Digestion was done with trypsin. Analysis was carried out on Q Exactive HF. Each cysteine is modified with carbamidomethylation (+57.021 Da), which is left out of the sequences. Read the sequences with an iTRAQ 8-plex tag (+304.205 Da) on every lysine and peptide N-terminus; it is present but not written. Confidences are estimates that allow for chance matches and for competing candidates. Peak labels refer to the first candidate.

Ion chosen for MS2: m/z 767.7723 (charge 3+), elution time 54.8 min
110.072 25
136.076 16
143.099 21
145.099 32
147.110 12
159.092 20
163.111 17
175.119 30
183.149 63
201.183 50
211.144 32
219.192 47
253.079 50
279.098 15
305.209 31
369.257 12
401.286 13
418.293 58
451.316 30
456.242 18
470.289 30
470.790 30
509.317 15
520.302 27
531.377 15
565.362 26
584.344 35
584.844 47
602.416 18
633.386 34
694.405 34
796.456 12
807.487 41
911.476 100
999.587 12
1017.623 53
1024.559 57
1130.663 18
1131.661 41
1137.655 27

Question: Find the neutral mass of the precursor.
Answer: Evaluating 3 × (m/z − 1.00728) gives 2300.295 Da.

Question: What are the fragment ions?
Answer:
mz,ion
451.316,y1 +K
565.362,y2 +N
694.405,y3 +E
807.487,y4 +I
1017.623,y6 +PI
509.317,y6(2+)
520.302,b2 +SQ
633.386,b3 +I
796.456,b4 +Y
911.476,b5 +D
1024.559,b6 +I
1137.655,b7 +L
136.076,Y immonium

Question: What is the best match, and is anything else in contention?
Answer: SQIYDILM(+15.99)PIIENK
Reliability: 99%

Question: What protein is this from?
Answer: Hemolymph clottable protein (A8DR94), residues 611 to 624 (shared; other genes: 1).